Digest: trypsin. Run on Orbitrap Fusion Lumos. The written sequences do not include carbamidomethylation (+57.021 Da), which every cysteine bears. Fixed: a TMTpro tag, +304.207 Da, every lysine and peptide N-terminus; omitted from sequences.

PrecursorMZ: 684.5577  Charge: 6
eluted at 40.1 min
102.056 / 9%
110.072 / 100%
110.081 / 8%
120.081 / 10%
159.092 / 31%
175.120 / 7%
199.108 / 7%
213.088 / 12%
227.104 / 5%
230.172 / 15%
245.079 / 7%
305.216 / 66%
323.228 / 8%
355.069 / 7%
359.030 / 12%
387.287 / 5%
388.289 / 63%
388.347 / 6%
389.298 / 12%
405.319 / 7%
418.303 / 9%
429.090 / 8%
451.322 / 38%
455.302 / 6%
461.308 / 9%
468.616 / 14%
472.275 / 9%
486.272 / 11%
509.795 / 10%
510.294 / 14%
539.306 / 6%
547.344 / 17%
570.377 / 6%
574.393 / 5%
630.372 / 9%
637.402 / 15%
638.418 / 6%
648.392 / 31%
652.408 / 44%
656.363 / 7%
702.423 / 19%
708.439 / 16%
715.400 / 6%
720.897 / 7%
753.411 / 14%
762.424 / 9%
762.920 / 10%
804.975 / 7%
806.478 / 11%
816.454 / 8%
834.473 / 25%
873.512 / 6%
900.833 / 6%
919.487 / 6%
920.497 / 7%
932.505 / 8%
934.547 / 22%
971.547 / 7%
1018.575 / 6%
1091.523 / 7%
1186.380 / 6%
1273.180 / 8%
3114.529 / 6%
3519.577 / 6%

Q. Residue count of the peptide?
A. The peptide is 24 residues long.

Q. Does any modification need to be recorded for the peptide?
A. No reportable modification.

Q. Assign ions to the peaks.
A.
- y1, 451.322
- y2, 637.402
- y3, 708.439
- y9²⁺, 873.512
- b1, 418.303
- b2, 547.344
- b3, 648.392
- b4, 834.473
- b5²⁺, 486.272
- b6²⁺, 702.423
- b6³⁺, 468.616
- b8³⁺, 539.306
- b13³⁺, 715.400
- b14³⁺, 753.411
- b4-H2O, 816.454
- a4, 806.478
- internal EP-CO, 199.108
- internal PD, 213.088
- internal EP, 227.104
- imm E, 102.056
- imm H, 110.072
- imm W, 159.092
- tag ion, 305.216

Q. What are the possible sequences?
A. IETWHKPDLGTQENVHKLEPEAWK
Conf.: confident, 99%

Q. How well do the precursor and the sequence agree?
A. Error +5.6 ppm vs. calculated m/z 684.5538.

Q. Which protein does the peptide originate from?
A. Phosphatidylinositol transfer protein alpha isoform (Pitpna, P53810), residues 112 to 135.